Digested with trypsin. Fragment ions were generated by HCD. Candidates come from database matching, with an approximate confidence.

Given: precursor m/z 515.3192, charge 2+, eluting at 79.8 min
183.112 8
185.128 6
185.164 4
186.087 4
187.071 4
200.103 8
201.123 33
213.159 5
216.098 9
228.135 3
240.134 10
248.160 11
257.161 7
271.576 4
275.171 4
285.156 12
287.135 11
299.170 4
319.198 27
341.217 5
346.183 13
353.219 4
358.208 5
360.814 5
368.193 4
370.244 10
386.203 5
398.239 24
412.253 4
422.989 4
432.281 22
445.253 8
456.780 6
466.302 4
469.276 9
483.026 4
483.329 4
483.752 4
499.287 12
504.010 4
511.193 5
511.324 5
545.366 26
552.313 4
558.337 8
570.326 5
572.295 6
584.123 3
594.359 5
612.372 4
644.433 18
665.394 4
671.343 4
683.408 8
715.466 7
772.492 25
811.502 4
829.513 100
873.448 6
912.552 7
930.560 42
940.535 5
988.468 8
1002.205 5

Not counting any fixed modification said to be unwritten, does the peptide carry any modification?
Modifications to report: none.

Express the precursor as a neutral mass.
From (m/z − 1.00728) × 2 we get 1028.624 Da.

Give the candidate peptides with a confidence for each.
VTGGAVLIATK (confidence 99%)

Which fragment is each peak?
248.160 y2; 319.198 y3; 432.281 y4; 545.366 y5; 644.433 y6; 715.466 y7; 772.492 y8; 829.513 y9; 930.560 y10; 201.123 b2; 386.203 b5; 811.502 y9-H2O; 912.552 y10-H2O; 456.780 y10-H2O^2+; 183.112 b2-H2O; 240.134 b3-H2O; 368.193 b5-H2O; 358.208 a5; 185.128 internal-IA; 185.164 internal-VL-CO; 186.087 internal-GGA; 213.159 internal-VL; 216.098 internal-TGG; 228.135 internal-GAV; 285.156 internal-GGAV; 287.135 internal-TGGA; 341.217 internal-GAVL

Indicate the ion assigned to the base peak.
Peak at m/z 829.513, assigned y9: the last 9 residues (GGAVLIATK), charge 1+.

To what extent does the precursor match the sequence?
The calculated m/z equals 515.3188; accordingly, the error equals +0.8 ppm.